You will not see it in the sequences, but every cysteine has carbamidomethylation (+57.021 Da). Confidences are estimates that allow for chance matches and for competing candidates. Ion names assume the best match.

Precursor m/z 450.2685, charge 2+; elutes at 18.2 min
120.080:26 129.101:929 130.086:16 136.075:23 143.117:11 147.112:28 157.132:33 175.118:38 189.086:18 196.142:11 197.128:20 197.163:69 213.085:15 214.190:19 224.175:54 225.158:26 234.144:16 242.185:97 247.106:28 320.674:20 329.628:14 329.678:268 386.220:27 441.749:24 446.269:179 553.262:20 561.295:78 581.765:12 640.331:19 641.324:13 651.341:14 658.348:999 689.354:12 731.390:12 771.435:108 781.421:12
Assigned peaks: 175.118: y1, 213.085: internal PD, 214.190: a2, 224.175: b2-H2O, 225.158: b2-NH3, 242.185: b2, 320.674: y6-H2O^2, 329.678: y6^2, 386.220: y7^2, 441.749: precursor-NH3^2, 446.269: y4, 561.295: y5, 640.331: y6-H2O, 641.324: y6-NH3, 658.348: y6, 771.435: y7
Best match: KLPDGITR
Estimated probability: 99%
Precursor mass error: -1.3 ppm; Matched intensity: 60%; Backbone bonds with an ion: 5 of 7; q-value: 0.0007; From protein: DNA replication licensing factor mcm-5 (mcm-5, Q21902); Organism: Caenorhabditis elegans; Measured neutral mass: 898.522 Da; Residues whose order the peaks leave open: G5-T7

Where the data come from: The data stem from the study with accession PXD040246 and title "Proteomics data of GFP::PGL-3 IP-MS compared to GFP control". Organism(s): Caenorhabditis elegans. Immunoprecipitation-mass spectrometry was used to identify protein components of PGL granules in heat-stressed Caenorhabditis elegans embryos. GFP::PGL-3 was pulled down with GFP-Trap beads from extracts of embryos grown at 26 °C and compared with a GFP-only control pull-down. Sample conditions: material: embryos; treatment: heat stress (26 °C); extract: GFP-Trap immunoprecipitation. The peptides result from digestion with trypsin. Setup: Orbitrap Exploris 480, HCD.